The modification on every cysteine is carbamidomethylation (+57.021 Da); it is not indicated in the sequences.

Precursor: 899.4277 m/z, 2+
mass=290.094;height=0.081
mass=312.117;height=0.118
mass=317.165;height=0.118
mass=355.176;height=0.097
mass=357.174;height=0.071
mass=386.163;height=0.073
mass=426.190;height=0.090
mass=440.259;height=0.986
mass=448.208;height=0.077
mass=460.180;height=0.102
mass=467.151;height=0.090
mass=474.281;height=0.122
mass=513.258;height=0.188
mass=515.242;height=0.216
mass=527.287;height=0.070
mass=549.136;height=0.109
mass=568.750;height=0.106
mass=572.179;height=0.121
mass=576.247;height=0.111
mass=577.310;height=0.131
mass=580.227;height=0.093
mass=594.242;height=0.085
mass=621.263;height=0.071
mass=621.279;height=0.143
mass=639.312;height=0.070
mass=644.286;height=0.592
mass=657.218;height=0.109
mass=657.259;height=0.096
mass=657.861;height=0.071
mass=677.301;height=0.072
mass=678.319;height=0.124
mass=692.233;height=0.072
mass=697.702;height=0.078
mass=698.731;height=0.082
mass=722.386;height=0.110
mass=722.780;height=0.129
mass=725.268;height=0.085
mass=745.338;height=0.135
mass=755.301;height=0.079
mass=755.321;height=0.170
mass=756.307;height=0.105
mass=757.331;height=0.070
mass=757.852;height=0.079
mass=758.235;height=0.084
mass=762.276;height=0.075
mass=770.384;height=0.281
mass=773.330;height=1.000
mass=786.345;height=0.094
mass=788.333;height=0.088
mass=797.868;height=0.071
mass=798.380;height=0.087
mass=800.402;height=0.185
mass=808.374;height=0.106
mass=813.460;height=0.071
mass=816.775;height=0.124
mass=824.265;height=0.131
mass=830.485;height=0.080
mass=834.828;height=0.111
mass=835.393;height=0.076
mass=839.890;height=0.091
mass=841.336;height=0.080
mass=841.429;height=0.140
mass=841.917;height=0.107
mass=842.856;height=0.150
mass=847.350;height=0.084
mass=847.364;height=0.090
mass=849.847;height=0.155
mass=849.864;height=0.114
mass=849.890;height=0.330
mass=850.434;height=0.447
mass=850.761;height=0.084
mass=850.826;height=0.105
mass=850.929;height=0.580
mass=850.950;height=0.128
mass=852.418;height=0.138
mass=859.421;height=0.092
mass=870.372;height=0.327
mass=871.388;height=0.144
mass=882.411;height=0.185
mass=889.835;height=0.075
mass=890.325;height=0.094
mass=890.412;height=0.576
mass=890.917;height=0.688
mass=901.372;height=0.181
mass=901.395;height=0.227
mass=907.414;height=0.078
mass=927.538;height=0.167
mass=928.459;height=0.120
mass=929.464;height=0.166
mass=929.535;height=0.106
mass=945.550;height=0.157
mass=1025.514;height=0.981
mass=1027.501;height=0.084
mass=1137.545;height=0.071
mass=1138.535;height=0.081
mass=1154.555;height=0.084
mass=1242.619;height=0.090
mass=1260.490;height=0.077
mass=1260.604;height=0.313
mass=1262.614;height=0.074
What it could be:
1. EEAGKEEPPPLT(+79.97)PPAR | 90%
Modifications: phosphorylation on T12
Formula: C75H121N20O29P
Calculated mass: 1796.8346 Da
Share of listed intensity explained: 51%
Bonds covered: 7 of 15
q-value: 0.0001
Source protein: 182 kDa tankyrase-1-binding protein (TNKS1BP1, Q9C0C2)
Location: 120-135
Neutral mass: 1796.841 Da
Stretches of unproven order: A3-K5, P9-L11, P13-R16
Identified fragments:
- b7, 773.330
- y4, 440.259
- y9, 1025.514
- precursor-NH3++, 890.917
- b6, 644.286
- precursor-H3PO4++ iso1, 850.929
- precursor-H2O++, 890.412
- precursor-H3PO4++, 850.434
- b8, 870.372
- b12-H3PO4, 1260.604
- y14++, 770.384
- b5, 515.242
- y9++, 513.258
- b7-H2O, 755.321
- y9-H3PO4, 927.538
- y5, 621.279
- a7, 745.338
- y8, 928.459
- b3-H2O, 312.117
- b7-NH3, 756.307
- y10, 1154.555
- y8-H3PO4, 830.485
- y10-NH3, 1137.545

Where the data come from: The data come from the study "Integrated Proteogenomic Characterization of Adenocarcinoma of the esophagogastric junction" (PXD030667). Derived from Homo sapiens. Proteins were subjected to digestion with trypsin. The spectra were recorded on autoflex.